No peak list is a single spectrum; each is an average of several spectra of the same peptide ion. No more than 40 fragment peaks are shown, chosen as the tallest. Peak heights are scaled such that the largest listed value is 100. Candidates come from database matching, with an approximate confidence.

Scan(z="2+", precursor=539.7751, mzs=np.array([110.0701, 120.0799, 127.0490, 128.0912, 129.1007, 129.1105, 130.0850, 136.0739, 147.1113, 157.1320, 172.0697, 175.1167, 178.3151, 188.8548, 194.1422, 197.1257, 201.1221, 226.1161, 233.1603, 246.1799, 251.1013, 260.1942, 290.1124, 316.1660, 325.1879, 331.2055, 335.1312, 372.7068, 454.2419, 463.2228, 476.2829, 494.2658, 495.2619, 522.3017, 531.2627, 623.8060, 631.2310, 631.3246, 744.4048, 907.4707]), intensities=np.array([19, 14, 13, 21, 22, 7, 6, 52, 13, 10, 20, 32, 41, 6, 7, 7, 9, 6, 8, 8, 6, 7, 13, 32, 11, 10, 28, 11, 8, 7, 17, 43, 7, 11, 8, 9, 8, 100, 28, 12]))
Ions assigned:
631.3246 → y5+
136.0739 → Imm-Y
494.2658 → y4+
175.1167 → y1+
316.1660 → y5++
335.1312 → b3+
744.4048 → y6+
172.0697 → b2+
110.0701 → Imm-H
907.4707 → y7+
372.7068 → y6++
331.2055 → y3+
454.2419 → y7++
495.2619 → y4+ M+1
129.1105 → Imm-R
Putative IDs:
1. GNYIHYGVR, 0.99
PTMs: none
Calculated mass: 1077.5356 Da
Share of listed intensity explained: 59%
Backbone bonds with an ion: 6 of 8

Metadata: Derived from Escherichia coli. Fragmentation technique: HCD.